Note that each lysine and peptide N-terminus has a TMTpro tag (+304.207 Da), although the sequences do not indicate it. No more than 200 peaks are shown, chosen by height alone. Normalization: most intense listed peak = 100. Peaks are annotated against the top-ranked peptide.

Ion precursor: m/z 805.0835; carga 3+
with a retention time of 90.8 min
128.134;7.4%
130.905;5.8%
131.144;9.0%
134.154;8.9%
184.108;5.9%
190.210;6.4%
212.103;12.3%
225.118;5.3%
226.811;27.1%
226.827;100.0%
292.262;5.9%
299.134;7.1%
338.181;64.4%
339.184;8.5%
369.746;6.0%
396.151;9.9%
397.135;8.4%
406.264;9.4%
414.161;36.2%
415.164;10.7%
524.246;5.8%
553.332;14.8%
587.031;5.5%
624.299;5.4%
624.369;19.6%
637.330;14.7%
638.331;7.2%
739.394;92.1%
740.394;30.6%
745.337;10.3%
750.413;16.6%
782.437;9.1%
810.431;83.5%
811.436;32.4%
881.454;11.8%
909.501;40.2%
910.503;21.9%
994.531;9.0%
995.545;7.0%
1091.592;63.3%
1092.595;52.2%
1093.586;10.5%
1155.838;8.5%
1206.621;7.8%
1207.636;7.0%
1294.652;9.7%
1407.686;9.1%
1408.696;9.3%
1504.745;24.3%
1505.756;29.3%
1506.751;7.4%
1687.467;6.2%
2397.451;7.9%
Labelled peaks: tag reporter 128.134 | tag reporter 131.144 | tag reporter 134.154 | internal-PN-CO 184.108 | internal-PN 212.103 | internal-PNS 299.134 | y2 338.181 | y2 iso1 339.184 | b1 406.264 | internal-PNSD 414.161 | internal-PNSD iso1 415.164 | y4 524.246 | b2 553.332 | internal-PNSDPL 624.299 | b3 624.369 | y5 637.330 | y5 iso1 638.331 | b4 739.394 | b4 iso1 740.394 | y6 750.413 | a5 782.437 | b5 810.431 | b5 iso1 811.436 | y7 881.454 | b6 909.501 | b6 iso1 910.503 | y8 994.531 | y9 1091.592 | y9 iso1 1092.595 | y10 1206.621 | y12 1407.686 | y12 iso1 1408.696 | y13 1504.745 | y13 iso1 1505.756 | y13 iso2 1506.751
Peptide matches:
  TFADAVPNSDPLMILADYR (99%)
Modified residues: only the fixed ones
Mass error: -1.4 ppm
Share of listed intensity explained: 76%
Backbone bonds with an ion: 15 of 18

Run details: Proteins were subjected to digestion with trypsin. The mass spectrometer was Orbitrap Fusion Lumos.